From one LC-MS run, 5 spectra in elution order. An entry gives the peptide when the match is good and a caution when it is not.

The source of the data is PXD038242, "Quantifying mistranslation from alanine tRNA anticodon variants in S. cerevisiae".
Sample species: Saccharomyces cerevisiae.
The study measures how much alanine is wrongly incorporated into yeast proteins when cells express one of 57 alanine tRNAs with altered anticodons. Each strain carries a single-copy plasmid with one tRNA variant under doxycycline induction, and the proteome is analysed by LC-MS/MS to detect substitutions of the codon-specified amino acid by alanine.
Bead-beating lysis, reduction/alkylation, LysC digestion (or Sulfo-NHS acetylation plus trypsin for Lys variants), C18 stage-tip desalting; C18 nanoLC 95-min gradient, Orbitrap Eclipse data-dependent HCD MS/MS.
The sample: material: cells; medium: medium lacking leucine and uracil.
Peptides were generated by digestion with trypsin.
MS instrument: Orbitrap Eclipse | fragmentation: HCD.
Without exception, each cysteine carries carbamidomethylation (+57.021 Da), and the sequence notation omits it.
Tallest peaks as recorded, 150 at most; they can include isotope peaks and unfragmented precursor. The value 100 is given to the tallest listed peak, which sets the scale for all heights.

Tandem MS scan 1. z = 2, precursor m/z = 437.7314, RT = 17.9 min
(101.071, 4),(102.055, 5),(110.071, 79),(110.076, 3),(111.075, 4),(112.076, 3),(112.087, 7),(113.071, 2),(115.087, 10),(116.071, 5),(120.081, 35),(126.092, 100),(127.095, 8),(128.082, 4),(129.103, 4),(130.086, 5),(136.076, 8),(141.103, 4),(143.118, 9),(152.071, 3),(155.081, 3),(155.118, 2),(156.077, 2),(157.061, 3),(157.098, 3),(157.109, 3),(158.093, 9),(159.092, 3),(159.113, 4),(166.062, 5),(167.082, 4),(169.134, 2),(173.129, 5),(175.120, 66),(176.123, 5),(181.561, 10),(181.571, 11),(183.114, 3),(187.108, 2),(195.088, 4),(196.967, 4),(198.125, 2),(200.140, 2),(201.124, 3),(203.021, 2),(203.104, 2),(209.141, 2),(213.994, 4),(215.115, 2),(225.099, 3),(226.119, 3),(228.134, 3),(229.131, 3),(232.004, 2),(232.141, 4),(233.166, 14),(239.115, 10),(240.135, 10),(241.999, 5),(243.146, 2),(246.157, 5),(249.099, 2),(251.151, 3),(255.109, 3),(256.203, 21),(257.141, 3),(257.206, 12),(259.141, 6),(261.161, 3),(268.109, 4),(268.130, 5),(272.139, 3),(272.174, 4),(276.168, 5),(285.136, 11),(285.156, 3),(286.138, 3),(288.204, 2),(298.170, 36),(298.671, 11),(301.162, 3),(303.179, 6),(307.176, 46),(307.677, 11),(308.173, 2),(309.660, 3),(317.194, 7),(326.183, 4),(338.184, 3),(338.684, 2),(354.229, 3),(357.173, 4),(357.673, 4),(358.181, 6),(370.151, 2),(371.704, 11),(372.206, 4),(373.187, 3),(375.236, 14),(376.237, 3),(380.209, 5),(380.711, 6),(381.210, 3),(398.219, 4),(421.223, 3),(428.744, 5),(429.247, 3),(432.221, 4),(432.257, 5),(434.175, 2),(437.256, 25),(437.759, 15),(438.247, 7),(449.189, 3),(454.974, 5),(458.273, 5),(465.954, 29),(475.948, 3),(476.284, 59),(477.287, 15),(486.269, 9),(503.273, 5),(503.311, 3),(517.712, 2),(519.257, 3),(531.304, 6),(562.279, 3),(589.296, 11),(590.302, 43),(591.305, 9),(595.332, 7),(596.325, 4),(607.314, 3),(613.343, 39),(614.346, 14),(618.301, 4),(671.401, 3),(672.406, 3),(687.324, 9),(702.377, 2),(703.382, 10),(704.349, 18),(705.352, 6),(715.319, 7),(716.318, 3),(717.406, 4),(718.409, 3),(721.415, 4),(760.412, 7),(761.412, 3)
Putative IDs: {"K[Acetyl]NSWAAR": "95%"}
Fragment ions: 112.09 [immonium R-NH3] | 126.09 [immonium K(ac)-NH3] | 127.10 [immonium K(ac)-NH3 iso1] | 143.12 [a1] | 157.11 [y1-H2O] | 158.09 [y1-NH3] | 159.09 [immonium W] | 175.12 [y1] | 176.12 [y1 iso1] | 229.13 [y2-NH3] | 246.16 [y2] | 268.13 [b2-NH3] | 285.16 [b2] | 317.19 [y3] | 503.27 [y4] | 590.30 [y5] | 591.31 [y5 iso1] | 687.32 [y6-NH3] | 704.35 [y6] | 705.35 [y6 iso1]
Likely also present: LFHTVTR (2+, m/z 437.25): 261.16 [b2] | 276.17 [y2] | 375.24 [y3] | 398.22 [b3] | 476.28 [y4] | 613.34 [y5] | 760.41 [y6]

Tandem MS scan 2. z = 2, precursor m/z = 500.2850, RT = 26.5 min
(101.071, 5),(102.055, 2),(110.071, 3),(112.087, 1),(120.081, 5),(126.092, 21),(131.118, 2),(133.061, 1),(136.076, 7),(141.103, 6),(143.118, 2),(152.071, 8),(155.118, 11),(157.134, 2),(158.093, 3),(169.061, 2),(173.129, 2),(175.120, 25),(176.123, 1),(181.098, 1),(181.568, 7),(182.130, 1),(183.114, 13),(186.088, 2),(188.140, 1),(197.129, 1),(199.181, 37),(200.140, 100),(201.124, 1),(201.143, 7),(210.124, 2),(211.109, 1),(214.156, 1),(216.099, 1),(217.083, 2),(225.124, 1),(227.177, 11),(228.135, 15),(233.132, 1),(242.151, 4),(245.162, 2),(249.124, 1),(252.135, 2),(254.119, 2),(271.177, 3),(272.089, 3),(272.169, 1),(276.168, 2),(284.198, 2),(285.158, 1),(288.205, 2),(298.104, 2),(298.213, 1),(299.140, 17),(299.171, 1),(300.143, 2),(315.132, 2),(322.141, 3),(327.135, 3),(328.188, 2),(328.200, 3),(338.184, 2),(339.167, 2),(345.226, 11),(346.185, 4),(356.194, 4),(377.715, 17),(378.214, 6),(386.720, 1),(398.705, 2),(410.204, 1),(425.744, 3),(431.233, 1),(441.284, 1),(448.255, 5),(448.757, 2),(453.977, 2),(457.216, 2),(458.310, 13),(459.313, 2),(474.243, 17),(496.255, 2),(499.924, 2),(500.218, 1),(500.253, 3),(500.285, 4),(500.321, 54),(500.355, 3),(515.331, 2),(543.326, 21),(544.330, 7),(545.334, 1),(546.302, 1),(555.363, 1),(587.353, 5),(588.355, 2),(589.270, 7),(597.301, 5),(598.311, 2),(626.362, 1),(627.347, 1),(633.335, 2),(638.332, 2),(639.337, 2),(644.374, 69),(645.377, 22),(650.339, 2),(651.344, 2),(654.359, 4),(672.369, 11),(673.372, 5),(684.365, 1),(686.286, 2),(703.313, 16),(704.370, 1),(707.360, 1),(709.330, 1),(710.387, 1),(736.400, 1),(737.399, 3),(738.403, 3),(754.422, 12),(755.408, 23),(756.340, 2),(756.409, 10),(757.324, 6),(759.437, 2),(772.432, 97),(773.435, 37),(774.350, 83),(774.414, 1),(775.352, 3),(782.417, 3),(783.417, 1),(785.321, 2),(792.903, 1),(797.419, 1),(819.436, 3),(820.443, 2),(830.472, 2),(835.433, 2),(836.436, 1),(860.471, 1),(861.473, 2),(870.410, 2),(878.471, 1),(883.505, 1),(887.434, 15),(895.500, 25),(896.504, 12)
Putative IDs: {"NIQGELK[Acetyl]R": "98%"}
Fragment ions: 101.07 [immonium Q] | 102.06 [immonium E] | 112.09 [immonium R-NH3] | 126.09 [immonium K(ac)-NH3] | 143.12 [immonium K(ac)] | 158.09 [y1-NH3] | 175.12 [y1] | 176.12 [y1 iso1] | 186.09 [int QG] | 200.14 [a2] | 201.14 [a2 iso1] | 210.12 [b2-H2O] | 211.11 [b2-NH3] | 214.16 [int IQ-CO] | 228.14 [b2] | 242.15 [int IQ] | 284.20 [int LK[Acetyl]] | 299.17 [int IQG] | 315.13 [int QGE] | 328.20 [a3] | 338.18 [b3-H2O] | 339.17 [b3-NH3] | 345.23 [y2] | 356.19 [b3] | 377.72 [y6-H2O^2] | 378.21 [y6-H2O^2 iso1] | 386.72 [y6^2] | 441.28 [y3-NH3] | 458.31 [y3] | 459.31 [y3 iso1] | 500.29 [p^2] | 587.35 [y4] | 588.36 [y4 iso1] | 626.36 [y5-H2O] | 627.35 [y5-NH3] | 644.37 [y5] | 645.38 [y5 iso1] | 754.42 [y6-H2O] | 755.41 [y6-NH3] | 756.41 [y6-NH3 iso1] | 772.43 [y6] | 773.44 [y6 iso1]

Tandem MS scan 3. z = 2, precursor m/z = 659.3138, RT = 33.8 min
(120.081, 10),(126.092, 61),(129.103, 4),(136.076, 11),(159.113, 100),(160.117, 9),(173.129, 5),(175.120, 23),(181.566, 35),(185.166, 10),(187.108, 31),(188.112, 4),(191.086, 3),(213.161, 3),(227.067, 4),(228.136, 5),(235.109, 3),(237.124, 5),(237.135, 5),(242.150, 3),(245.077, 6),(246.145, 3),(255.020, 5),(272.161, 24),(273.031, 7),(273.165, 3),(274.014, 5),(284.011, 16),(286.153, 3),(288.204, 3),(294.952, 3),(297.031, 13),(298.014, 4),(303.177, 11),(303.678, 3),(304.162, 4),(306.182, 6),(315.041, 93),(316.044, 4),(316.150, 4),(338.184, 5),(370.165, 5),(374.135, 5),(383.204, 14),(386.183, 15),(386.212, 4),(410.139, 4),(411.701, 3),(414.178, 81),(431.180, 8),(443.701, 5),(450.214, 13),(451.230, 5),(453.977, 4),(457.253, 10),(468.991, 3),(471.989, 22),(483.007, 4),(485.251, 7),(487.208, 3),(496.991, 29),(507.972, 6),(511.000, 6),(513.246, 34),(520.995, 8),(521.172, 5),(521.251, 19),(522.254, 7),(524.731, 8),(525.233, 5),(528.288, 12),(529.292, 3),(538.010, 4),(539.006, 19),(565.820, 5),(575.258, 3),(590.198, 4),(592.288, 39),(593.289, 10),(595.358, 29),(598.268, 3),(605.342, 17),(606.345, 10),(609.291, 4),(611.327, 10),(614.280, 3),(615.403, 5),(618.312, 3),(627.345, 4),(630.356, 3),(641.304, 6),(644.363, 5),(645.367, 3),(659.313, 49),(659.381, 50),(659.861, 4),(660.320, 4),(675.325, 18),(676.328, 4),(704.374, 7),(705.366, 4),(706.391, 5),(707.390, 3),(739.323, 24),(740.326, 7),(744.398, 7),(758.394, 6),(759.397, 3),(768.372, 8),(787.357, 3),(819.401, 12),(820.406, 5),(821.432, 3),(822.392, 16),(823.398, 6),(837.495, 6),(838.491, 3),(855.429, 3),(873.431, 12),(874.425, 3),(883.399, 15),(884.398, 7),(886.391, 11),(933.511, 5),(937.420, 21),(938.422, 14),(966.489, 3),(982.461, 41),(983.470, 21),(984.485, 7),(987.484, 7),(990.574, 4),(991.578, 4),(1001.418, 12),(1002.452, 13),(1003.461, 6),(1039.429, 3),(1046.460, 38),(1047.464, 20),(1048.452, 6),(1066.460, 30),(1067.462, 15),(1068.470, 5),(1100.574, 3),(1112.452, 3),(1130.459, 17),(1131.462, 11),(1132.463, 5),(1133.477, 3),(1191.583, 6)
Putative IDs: unassigned

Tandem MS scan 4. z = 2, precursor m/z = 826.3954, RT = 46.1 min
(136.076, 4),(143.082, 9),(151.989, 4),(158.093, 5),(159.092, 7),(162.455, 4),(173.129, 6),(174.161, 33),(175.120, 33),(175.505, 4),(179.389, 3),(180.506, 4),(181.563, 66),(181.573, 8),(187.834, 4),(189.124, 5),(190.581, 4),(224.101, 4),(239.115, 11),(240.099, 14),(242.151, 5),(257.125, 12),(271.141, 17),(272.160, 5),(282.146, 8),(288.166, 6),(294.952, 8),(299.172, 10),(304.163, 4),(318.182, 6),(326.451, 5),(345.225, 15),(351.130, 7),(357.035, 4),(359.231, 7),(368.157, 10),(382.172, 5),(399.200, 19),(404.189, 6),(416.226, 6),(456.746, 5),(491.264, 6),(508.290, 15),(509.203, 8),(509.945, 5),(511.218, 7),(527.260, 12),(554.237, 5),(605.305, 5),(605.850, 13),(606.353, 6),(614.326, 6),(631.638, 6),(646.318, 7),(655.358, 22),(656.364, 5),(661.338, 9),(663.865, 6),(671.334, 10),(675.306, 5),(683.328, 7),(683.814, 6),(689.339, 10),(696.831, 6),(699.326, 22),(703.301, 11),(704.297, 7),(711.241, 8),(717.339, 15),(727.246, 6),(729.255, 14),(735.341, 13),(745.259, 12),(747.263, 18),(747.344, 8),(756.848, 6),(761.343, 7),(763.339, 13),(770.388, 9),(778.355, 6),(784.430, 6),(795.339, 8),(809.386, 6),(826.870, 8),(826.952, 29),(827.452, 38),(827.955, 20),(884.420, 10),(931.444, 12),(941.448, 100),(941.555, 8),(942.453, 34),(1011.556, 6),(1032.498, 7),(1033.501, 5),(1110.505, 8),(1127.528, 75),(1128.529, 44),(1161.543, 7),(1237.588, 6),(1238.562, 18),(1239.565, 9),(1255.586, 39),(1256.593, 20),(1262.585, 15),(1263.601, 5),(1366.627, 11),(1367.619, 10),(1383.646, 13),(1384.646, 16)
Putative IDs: unknown

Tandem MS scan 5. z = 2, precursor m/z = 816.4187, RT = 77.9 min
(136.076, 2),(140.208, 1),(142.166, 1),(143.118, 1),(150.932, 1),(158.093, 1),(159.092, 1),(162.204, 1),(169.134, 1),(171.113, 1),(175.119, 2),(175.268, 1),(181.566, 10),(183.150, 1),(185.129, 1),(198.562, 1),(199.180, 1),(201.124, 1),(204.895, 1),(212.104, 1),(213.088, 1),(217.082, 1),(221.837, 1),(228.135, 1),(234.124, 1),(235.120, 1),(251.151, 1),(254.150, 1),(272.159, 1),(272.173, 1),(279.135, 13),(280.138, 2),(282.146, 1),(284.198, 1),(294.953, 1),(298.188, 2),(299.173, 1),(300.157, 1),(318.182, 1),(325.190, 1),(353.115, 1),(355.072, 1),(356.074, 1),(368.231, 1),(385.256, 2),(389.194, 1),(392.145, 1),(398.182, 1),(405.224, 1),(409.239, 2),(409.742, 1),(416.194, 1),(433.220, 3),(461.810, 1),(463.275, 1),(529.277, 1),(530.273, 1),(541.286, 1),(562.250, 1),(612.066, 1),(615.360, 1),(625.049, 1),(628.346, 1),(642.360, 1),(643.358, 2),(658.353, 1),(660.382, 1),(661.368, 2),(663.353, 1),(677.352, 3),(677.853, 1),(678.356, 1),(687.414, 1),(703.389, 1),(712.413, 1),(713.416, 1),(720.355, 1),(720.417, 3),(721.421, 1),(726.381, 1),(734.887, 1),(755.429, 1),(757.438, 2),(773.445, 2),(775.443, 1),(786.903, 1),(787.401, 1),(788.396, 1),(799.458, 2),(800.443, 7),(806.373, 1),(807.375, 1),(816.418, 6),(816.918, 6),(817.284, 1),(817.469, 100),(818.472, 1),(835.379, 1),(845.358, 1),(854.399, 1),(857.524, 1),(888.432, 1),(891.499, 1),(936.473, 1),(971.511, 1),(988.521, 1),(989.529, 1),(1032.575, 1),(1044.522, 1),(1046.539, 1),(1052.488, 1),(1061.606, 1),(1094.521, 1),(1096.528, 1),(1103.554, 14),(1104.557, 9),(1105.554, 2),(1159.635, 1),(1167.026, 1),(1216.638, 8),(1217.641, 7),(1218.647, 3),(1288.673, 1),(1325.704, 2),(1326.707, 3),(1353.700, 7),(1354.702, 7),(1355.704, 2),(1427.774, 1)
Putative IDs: none found